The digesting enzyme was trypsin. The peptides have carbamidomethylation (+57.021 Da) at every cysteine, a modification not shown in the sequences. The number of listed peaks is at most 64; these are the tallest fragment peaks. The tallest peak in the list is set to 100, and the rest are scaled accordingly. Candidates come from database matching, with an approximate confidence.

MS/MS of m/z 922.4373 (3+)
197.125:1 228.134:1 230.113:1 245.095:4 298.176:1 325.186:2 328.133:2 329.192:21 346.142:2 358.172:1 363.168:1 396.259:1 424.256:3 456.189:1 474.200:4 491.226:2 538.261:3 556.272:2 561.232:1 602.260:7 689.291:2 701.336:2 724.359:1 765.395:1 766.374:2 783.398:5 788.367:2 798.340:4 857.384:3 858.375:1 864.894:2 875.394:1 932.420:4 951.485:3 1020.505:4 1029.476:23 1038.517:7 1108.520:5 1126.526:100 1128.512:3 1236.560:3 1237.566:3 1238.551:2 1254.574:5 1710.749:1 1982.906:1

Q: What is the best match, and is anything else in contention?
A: VGAPVTGSNPASPM[Oxidation]TQQPPGSSWADGPR, probability 0.99

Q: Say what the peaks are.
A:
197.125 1 ?
228.134 1 b3
230.113 1 int TQ
245.095 4 int PM[Oxidation]
298.176 1 int PVT
325.186 2 b4
328.133 2 int PM[Oxidation]T-H2O
329.192 21 y3
346.142 2 int PM[Oxidation]T
358.172 1 int TQQ
363.168 1 ?
396.259 1 a5
424.256 3 b5
456.189 1 ?
474.200 4 int PM[Oxidation]TQ
491.226 2 ?
538.261 3 ?
556.272 2 int PVTGSN
561.232 1 ?
602.260 7 int PM[Oxidation]TQQ
689.291 2 ?
701.336 2 y6
724.359 1 ?
765.395 1 b9-H2O
766.374 2 b9-NH3
783.398 5 b9
788.367 2 y7
798.340 4 ?
857.384 3 y8-H2O
858.375 1 y8-NH3
864.894 2 ?
875.394 1 y8
932.420 4 y9
951.485 3 b11
1020.505 4 b12-H2O
1029.476 23 y10
1038.517 7 b12
1108.520 5 y11-H2O
1126.526 100 y11
1128.512 3 ?
1236.560 3 y12-H2O
1237.566 3 y12-NH3
1238.551 2 ?
1254.574 5 y12
1710.749 1 y16-NH3
1982.906 1 y19